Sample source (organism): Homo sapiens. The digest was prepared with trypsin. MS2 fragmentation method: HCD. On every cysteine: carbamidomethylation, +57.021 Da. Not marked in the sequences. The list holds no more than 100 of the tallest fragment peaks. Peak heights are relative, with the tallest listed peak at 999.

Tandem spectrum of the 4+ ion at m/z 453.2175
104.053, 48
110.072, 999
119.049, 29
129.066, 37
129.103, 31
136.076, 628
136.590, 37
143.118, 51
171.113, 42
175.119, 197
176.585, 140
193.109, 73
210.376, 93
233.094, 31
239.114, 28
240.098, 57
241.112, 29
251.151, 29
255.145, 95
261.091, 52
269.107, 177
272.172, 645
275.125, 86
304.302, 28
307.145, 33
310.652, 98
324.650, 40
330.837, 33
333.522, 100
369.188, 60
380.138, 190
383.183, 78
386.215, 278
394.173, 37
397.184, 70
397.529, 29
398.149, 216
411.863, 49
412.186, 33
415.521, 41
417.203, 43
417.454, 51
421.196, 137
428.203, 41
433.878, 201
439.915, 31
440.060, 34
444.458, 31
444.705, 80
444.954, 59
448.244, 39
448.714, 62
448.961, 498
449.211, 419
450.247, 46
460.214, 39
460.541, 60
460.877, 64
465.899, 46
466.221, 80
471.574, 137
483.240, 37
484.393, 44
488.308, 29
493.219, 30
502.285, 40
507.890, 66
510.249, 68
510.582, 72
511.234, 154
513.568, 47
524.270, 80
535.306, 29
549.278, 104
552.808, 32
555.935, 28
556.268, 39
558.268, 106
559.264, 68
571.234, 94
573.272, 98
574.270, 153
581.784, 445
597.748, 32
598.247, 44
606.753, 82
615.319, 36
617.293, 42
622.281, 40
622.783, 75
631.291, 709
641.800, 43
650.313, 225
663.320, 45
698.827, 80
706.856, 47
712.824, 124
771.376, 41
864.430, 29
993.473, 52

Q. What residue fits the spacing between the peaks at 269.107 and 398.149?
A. The spacing of 129.042 matches glutamate (E), whose residue mass is 129.043.

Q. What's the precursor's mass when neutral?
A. With 1.00728 as the proton mass, (m/z − 1.00728) × 4 = 1808.841 Da.

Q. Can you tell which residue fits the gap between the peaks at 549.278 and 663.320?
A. The gap amounts to 114.042; the matching residue is asparagine (N) at residue mass 114.043.

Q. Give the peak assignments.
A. 104.053 [immonium M], 110.072 [immonium H], 136.076 [immonium Y], 136.590 [y2++], 175.119 [y1+], 233.094 [ME-CO internal], 241.112 [a2+], 251.151 [IH internal], 255.145 [y2-NH3+], 261.091 [ME internal], 269.107 [b2+], 272.172 [y2+], 307.145 [b7+++], 324.650 [b5++], 369.188 [y3-NH3+], 380.138 [b3-H2O+], 383.183 [b9+++], 386.215 [y3+], 398.149 [b3+], 421.196 [b10+++], 433.878 [y10+++], 448.714 [parent-H2O++++], 448.961 [parent-NH3++++], 449.211 [parent-NH3++++ M+1], 460.214 [b7++], 471.574 [y11+++], 483.240 [a4+], 493.219 [b4-H2O+], 511.234 [b4+], 513.568 [b12+++], 524.270 [y8++], 549.278 [y4+], 558.268 [y13+++], 573.272 [y9-NH3++], 574.270 [b9++], 581.784 [y9++], 622.281 [b10-H2O++], 622.783 [b10-NH3++], 631.291 [b10++], 641.800 [y10-NH3++], 650.313 [y10++], 663.320 [y5+], 706.856 [y11++], 712.824 [b11++], 771.376 [y12++]

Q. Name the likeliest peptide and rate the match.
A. HMEIHDRVENYNPR (almost certain)

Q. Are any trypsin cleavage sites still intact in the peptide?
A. Missed after R7; count 1.